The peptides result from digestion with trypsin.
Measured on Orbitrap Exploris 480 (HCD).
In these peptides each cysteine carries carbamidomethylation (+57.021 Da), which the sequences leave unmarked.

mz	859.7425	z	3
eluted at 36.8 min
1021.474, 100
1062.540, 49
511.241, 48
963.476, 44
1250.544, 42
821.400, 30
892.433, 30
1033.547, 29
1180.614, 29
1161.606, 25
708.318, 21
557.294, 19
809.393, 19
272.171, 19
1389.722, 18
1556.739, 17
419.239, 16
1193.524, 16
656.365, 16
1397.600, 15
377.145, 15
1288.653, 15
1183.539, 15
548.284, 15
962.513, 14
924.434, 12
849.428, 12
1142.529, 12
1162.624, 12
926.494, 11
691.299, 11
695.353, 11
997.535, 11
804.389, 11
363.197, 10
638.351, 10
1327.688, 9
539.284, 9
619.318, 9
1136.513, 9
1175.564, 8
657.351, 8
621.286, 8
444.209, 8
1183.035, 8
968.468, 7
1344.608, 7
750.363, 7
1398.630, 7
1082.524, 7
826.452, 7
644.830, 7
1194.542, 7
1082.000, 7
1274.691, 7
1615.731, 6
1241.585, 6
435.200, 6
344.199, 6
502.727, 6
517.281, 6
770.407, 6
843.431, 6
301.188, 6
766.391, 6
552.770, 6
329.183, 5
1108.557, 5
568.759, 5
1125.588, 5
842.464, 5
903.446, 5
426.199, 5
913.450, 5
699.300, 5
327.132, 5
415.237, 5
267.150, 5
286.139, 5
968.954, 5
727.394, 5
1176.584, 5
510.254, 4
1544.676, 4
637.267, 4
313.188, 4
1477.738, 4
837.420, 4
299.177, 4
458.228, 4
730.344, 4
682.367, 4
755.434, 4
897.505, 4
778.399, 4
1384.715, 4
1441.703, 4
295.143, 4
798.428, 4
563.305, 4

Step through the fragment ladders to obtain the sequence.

The precursor is at m/z 859.7425, its charge is 3+, and its neutral mass is 2576.206 Da.

Here is the y series, read from the C-terminus and starting from water plus a proton (19.018):
y2 272.171: +253.153 = possibly P + R (order not shown)
y3 419.239: +147.068 = F
y4 548.284: +129.045 = E
y5 695.353: +147.069 = F
y6 809.393: +114.040 = N
y7 924.434: +115.041 = D
y8 1021.474: +97.040 = P
y9 1136.513: +115.039 = D
y10 1193.524: +57.011 = G
y11 1250.544: +57.020 = G
y12 1397.600: +147.056 = F
y13 1544.676: +147.076 = F
y14 1615.731: +71.055 = A
Step from the final y ion to the whole peptide (MH+): 961.48 = a stretch that the mass alone does not identify

b series | from N-terminus | start H+ (1.007):
b? 344.199: +343.192 = a stretch that the mass alone does not identify
b? 415.237: +71.038 = A
b? 778.399: +363.162 = a stretch that the mass alone does not identify
b? 849.428: +71.029 = A
b? 962.513: +113.085 = L/I
b? 1033.547: +71.034 = A
b? 1180.614: +147.067 = F
b? 1327.688: +147.074 = F
b? 1384.715: +57.027 = G

These steps get as far as (343.192 Da)A(363.162 Da)ALAFFGGDPDNFEF(253.153 Da), leaving the gaps open. Read L as L or I.

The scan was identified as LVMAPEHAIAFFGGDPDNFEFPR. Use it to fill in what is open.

Gap 343.192 -> LVM (343.193)
Gap 363.162 -> PEH (363.154)
Gap 253.153 -> PR (253.154)
Total: 2576.216 Da calculated, 2576.206 Da from the precursor.

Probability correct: 99%
Explained peaks: internal FF-28 (267.150), y2 (272.171), internal FF (295.143), internal PDN (327.132), b3 (344.199), internal DNF (377.145), b4 (415.237), y3 (419.239), internal APEH (435.200), y8-17^2 (502.727), y8^2 (511.241), b10^2 (517.281), y4 (548.284), y9^2 (568.759), internal PEHAIA (619.318), y5 (695.353), y12^2 (699.300), b7 (778.399), y6 (809.393), b8 (849.428), y7 (924.434), b9 (962.513), y17^2 (968.954), y8 (1021.474), b10 (1033.547), y19^2 (1082.000), y9 (1136.513), b11-18 (1162.624), b11 (1180.614), y21^2 (1183.035), y21^2+i (1183.539), y10 (1193.524), y11 (1250.544), b12 (1327.688), b13 (1384.715), y12 (1397.600), y13 (1544.676), b15 (1556.739), y14 (1615.731)
Likely interfering peptide: SAAVDLVVAAISEESTR (2+, m/z 859.45): b4 (329.183), y3 (363.197), b5 (444.209), b6 (557.294), y5 (621.286), b7 (656.365), y6 (708.318), b8 (755.434), y7 (821.400), y8 (892.433), b10 (897.505), y9 (963.476), y10 (1062.540), y11 (1161.606), y12 (1274.691), y13 (1389.722)